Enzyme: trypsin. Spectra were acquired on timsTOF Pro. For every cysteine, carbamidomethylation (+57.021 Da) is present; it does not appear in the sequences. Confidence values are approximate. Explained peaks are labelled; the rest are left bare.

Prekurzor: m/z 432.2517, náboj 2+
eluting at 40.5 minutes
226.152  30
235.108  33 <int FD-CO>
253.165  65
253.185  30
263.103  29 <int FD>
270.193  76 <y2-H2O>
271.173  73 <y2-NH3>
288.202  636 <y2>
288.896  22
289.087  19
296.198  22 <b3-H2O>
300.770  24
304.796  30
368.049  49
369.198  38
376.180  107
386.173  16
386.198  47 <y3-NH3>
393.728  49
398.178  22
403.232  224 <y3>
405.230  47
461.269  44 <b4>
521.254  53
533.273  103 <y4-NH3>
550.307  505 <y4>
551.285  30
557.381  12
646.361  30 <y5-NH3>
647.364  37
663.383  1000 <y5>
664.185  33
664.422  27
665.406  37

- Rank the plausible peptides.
  SLLFDLR (confidence 99%)

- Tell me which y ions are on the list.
  y2, y3, y4 and y5.

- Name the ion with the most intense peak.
  m/z 663.383 is labelled y5, which refers to the last 5 residues (LFDLR), charge 1+.